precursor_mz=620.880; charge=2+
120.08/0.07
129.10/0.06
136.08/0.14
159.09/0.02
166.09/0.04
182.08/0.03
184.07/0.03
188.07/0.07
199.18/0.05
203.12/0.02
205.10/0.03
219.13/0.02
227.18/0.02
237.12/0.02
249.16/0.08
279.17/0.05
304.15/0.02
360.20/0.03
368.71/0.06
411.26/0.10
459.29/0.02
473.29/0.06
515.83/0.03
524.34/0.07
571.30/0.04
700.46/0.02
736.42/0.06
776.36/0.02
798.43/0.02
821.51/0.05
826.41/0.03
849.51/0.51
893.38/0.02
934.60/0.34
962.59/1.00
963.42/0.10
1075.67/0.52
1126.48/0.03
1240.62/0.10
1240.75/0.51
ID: KTRHVNILLF (good, 90%)
PTMs: none | Monoisotopic mass: 1239.7452 Da | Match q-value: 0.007 | Measured neutral mass: 1239.745 Da
Explained peaks: imm F at 120.08, y1 at 166.09, IL-CO internal at 199.18, IL internal at 227.18, y2 at 279.17, b6-NH3 2+ at 360.20, b6 2+ at 368.71, b8-NH3 2+ at 473.29, b6 at 736.42, a7 at 821.51, b7 at 849.51, a8 at 934.60, b8 at 962.59, b9 at 1075.67, precursor at 1240.75

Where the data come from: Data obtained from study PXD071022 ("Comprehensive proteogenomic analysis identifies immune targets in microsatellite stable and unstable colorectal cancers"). The sample derives from Homo sapiens. Experimental condition: material: primary tumor tissue (colon); clinical group: colorectal adenocarcinoma; extract: HLA class I peptides (W6/32 immunoprecipitation). No protease was used to prepare these peptides. The instrument was Orbitrap Ascend.